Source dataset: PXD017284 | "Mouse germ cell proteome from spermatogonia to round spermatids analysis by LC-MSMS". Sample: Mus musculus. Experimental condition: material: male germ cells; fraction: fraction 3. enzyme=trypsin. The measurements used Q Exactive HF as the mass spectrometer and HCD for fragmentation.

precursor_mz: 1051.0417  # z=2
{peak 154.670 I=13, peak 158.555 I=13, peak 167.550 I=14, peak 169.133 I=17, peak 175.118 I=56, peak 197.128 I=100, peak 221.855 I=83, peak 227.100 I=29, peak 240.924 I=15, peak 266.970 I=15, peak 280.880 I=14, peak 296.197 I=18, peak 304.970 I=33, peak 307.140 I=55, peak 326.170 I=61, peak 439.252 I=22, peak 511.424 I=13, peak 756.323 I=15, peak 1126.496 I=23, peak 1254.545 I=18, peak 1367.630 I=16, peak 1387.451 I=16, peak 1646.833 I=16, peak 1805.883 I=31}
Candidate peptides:
  VPVPEVLLQSEGATSSSIC(cam)K (prob. 0.90)
Calculated mass: 2100.0773 Da
Error: -4.0 ppm
Explained intensity: 51%
Backbone bonds with an ion: 6 of 19
Neutral mass: 2100.069 Da
Residues the ladder does not order: V1-P2, P4-L7, S10-I18, C19-K20
Assigned peaks: b2 (197.128) | internal-VPE (326.170) | y2 (307.140) | y17 (1805.883) | y11 (1126.496) | internal-PEVL (439.252) | y12 (1254.545) | b3 (296.197) | a2 (169.133) | y13 (1367.630)